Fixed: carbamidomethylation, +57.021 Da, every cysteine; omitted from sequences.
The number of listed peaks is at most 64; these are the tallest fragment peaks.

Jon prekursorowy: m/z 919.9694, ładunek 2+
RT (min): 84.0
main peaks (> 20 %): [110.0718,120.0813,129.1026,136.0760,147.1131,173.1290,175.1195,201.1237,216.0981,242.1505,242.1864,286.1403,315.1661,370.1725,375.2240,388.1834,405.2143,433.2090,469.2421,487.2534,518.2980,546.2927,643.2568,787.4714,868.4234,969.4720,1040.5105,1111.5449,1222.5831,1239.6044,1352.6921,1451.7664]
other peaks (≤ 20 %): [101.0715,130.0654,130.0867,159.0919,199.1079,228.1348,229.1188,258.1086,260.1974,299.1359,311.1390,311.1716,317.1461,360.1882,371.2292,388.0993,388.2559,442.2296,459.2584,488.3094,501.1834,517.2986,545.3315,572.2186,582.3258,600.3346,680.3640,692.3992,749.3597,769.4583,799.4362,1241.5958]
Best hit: ATSGAVLQAATGMYEQLK [0.99]
PTMs: none; Chemical formula: C79H131N21O27S; Error: -0.1 ppm; Intensity explained: 60%; Protein: 26S proteasome non-ATPase regulatory subunit 8 (PSMD8, P48556); Position in protein: 82-99; Protein's organism: Homo sapiens
Marked peaks:
y10	1111.5449
y12	1352.6921
y9	1040.5105
y11	1239.6044
y1-H2O	129.1026
imm. Y	136.0760
b5	388.1834
y8	969.4720
y7	868.4234
y11-NH3	1222.5831
b5-H2O	370.1725
b6-H2O	469.2421
b6	487.2534
y1	147.1131
y2-H2O	242.1864
int(SGAV)	315.1661
y13	1451.7664
int(SGA)	216.0981
int(LQ)	242.1505
b4	317.1461
y5	680.3640
y4	517.2986
y3	388.2559
b4-H2O	299.1359
y1-NH3	130.0867
int(GAV)	228.1348
b9	799.4362
a6	459.2584
b7	600.3346
imm. Q	101.0715
int(EQ)	258.1086
y3-NH3	371.2292
y2	260.1974
a5	360.1882
b7-H2O	582.3258

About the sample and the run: Taxonomy: Homo sapiens. Fragmentation | HCD.